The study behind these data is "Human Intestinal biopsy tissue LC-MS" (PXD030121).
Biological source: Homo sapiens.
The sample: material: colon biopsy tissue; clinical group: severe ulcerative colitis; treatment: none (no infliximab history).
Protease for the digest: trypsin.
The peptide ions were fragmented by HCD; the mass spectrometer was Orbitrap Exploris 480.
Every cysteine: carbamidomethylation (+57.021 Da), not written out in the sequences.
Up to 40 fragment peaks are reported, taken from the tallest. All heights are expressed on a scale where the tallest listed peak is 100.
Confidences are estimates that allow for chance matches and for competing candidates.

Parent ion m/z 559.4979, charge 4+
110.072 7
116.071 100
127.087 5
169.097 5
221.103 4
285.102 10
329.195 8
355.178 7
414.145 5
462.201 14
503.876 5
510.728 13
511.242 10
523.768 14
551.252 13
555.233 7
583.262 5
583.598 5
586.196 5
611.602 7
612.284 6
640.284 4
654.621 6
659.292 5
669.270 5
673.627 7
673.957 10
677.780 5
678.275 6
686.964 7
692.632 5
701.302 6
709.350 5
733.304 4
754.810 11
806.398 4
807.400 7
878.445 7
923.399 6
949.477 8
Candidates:
* M[Oxidation]HEGDEGPGHHHK[Carbamyl]PGLGEGTP (prob. 0.30)
* something else (prob. 0.70)
Measured neutral mass: 2233.962 Da
Fragment matches:
110.072 7 immonium H
116.071 100 y1
127.087 5 unassigned
169.097 5 unassigned
221.103 4 b2-CH4SO
285.102 10 b2
329.195 8 unassigned
355.178 7 unassigned
414.145 5 b3
462.201 14 unassigned
503.876 5 unassigned
510.728 13 unassigned
511.242 10 unassigned
523.768 14 unassigned
551.252 13 unassigned
555.233 7 unassigned
583.262 5 unassigned
583.598 5 unassigned
586.196 5 b5
611.602 7 b17+++
612.284 6 unassigned
640.284 4 unassigned
654.621 6 b18+++
659.292 5 unassigned
669.270 5 unassigned
673.627 7 b19+++
673.957 10 b19+++ isotope
677.780 5 unassigned
678.275 6 unassigned
686.964 7 unassigned
692.632 5 unassigned
701.302 6 unassigned
709.350 5 y8-H2O
733.304 4 unassigned
754.810 11 b13++
806.398 4 unassigned
807.400 7 unassigned
878.445 7 unassigned
923.399 6 unassigned
949.477 8 unassigned